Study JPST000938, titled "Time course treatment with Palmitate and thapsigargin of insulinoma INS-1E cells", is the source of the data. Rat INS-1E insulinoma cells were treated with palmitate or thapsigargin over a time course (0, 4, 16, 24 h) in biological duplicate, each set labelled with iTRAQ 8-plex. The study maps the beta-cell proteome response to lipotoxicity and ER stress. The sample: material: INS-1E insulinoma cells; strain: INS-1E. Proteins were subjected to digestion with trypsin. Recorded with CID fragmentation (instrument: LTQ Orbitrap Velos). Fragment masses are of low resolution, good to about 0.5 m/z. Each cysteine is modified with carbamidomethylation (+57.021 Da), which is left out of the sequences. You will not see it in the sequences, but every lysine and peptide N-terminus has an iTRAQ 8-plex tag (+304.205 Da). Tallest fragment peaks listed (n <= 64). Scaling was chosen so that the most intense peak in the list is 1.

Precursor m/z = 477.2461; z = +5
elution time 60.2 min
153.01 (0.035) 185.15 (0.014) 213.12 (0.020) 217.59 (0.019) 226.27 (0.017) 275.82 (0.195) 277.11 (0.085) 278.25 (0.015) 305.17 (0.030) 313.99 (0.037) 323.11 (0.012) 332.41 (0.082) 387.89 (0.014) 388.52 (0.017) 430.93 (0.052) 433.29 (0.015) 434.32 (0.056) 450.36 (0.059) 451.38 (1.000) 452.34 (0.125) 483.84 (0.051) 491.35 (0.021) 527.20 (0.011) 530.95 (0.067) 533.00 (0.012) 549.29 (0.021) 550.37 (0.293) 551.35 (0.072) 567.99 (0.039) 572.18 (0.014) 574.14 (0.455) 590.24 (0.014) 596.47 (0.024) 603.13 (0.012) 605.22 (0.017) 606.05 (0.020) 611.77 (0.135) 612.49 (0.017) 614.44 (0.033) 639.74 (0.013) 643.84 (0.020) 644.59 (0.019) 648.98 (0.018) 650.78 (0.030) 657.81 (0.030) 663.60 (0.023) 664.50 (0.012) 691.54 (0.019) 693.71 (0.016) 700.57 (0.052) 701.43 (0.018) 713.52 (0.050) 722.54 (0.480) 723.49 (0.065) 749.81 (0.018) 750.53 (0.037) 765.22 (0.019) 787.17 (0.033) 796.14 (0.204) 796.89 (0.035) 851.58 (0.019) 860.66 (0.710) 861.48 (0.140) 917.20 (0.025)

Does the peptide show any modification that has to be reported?
No modification to report.

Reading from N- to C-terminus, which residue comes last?
Lysine, written K.

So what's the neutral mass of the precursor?
By the relation M = (m/z − 1.00728) × 5, M is 2381.194 Da.

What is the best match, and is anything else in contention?
EGYDFHSSSEFEIVK (confidence 99%)

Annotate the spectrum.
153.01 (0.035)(n/a) 185.15 (0.014)(n/a) 213.12 (0.020)(n/a) 217.59 (0.019)(n/a) 226.27 (0.017)(n/a) 275.82 (0.195)(y2^2+) 277.11 (0.085)(n/a) 278.25 (0.015)(n/a) 305.17 (0.030)(n/a) 313.99 (0.037)(n/a) 323.11 (0.012)(n/a) 332.41 (0.082)(y3^2+) 387.89 (0.014)(n/a) 388.52 (0.017)(n/a) 430.93 (0.052)(n/a) 433.29 (0.015)(n/a) 434.32 (0.056)(n/a) 450.36 (0.059)(n/a) 451.38 (1.000)(y1) 452.34 (0.125)(y1 isotope) 483.84 (0.051)(n/a) 491.35 (0.021)(b2) 527.20 (0.011)(n/a) 530.95 (0.067)(n/a) 533.00 (0.012)(n/a) 549.29 (0.021)(n/a) 550.37 (0.293)(y2) 551.35 (0.072)(y2 isotope) 567.99 (0.039)(n/a) 572.18 (0.014)(n/a) 574.14 (0.455)(n/a) 590.24 (0.014)(n/a) 596.47 (0.024)(n/a) 603.13 (0.012)(n/a) 605.22 (0.017)(n/a) 606.05 (0.020)(n/a) 611.77 (0.135)(n/a) 612.49 (0.017)(n/a) 614.44 (0.033)(b8^2+) 639.74 (0.013)(n/a) 643.84 (0.020)(n/a) 644.59 (0.019)(n/a) 648.98 (0.018)(n/a) 650.78 (0.030)(n/a) 657.81 (0.030)(b9^2+) 663.60 (0.023)(y3) 664.50 (0.012)(y3 isotope) 691.54 (0.019)(n/a) 693.71 (0.016)(n/a) 700.57 (0.052)(n/a) 701.43 (0.018)(n/a) 713.52 (0.050)(b10-H2O^2+) 722.54 (0.480)(b10^2+) 723.49 (0.065)(n/a) 749.81 (0.018)(n/a) 750.53 (0.037)(n/a) 765.22 (0.019)(n/a) 787.17 (0.033)(n/a) 796.14 (0.204)(b11^2+) 796.89 (0.035)(n/a) 851.58 (0.019)(n/a) 860.66 (0.710)(b12^2+) 861.48 (0.140)(n/a) 917.20 (0.025)(b13^2+)

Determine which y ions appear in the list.
y1, y2 and y3.

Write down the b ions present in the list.
b2, b8, b9, b10, b11, b12 and b13.

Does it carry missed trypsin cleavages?
None were missed.

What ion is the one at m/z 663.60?
Ion: y3. m/z: 663.60. Corresponds to the last 3 residues (IVK), charge 1+.